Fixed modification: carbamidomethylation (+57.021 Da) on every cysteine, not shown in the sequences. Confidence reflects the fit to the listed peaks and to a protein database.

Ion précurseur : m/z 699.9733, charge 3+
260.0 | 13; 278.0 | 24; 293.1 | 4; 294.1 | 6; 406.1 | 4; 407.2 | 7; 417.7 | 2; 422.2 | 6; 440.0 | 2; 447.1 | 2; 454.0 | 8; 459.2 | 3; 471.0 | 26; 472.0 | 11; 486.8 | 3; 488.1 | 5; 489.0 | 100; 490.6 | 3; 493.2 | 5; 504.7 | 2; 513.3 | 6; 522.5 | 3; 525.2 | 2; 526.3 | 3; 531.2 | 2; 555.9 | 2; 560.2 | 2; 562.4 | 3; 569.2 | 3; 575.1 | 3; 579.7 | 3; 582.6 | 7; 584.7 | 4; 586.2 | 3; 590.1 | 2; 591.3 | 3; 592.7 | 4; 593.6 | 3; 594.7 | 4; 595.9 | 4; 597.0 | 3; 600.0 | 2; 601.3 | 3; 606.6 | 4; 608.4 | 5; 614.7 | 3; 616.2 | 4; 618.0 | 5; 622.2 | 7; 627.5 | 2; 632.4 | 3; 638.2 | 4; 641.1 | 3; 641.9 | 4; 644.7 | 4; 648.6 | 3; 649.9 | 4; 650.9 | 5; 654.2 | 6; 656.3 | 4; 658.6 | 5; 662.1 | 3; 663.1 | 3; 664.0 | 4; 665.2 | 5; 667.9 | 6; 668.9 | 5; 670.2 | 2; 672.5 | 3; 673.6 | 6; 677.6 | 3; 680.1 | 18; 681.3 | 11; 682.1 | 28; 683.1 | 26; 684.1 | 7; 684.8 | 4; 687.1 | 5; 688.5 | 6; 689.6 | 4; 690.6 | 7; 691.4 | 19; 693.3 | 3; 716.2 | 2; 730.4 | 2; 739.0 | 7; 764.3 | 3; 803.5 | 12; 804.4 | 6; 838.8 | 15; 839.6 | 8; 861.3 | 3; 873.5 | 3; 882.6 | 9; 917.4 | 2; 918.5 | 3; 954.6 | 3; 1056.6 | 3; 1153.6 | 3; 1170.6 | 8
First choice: DHPGCTAQPDLAAAAEASCR
P(correct): 99%
Chemical formula: C83H132N28O32S2
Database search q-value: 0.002
Fragment assignments: 422.2 [y3+], 493.2 [y4+], 622.2 [y5+], 693.3 [y6+], 454.0 [y9++], 680.1 [y13++], 803.5 [b16++], 838.8 [b17++], 882.6 [b18++]

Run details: Proteins were subjected to digestion with trypsin. Dissociation method: CID. The fragment scans are low resolution (about ±0.5 m/z).